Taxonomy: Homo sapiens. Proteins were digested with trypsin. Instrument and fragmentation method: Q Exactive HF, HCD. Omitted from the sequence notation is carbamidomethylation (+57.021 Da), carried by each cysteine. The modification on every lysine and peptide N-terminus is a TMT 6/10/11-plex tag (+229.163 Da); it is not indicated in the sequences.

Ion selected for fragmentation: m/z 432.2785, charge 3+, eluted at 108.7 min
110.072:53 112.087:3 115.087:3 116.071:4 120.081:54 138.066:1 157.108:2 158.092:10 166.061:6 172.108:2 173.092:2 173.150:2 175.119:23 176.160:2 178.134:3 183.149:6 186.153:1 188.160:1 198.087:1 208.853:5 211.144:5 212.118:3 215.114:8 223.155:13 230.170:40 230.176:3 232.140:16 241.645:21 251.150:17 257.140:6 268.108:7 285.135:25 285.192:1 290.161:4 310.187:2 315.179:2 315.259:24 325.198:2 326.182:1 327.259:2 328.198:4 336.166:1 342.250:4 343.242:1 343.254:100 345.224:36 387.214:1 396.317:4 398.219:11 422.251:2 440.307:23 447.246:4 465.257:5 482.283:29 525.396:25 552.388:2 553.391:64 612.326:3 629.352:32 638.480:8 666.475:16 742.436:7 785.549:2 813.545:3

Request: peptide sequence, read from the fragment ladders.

Charge 3+ and m/z 432.2785 put the neutral mass of the precursor at 1293.814 Da.

Stepping through the y ions from the C-terminus, beginning from water plus a proton (19.018):
y1 175.119: +156.101 = R
y2 232.140: +57.021 = G
y3 345.224: +113.084 = L/I
y4 482.283: +137.059 = H
y5 629.352: +147.069 = F
y6 742.436: +113.084 = L/I
From the last y ion to the intact peptide (MH+): 552.38 = unidentified residues

Beginning at a proton (1.007), read the b ions from the N-terminus:
b1 343.254: +342.247 = L/I with the terminal +229.16
b2 440.307: +97.053 = P
b3 553.391: +113.084 = L/I
b4 666.475: +113.084 = L/I
b5 813.545: +147.070 = F

Peptide: LPLIFHLGR | calculated mass: 1293.812 Da. The ladders do not distinguish L from I.

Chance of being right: 0.99
Peak identities:
ion	m/z
imm(H)	110.072
imm(R-NH3)	112.087
imm(F)	120.081
y1-H2O+	157.108
y1-NH3+	158.092
y1+	175.119
int(PL-CO)	183.149
int(PL)	211.144
y2-NH3+	215.114
int(HL-CO)	223.155
whole tag	230.170
y2+	232.140
y4++	241.645
int(HL)	251.150
int(FH-CO)	257.140
int(FH)	285.135
y5++	315.179
a1+	315.259
y3-NH3+	328.198
b1+	343.254
y3+	345.224
int(IFH)	398.219
b2+	440.307
y4-NH3+	465.257
y4+	482.283
a3+	525.396
b3+	553.391
y5-NH3+	612.326
y5+	629.352
a4+	638.480
b4+	666.475
y6+	742.436
a5+	785.549
b5+	813.545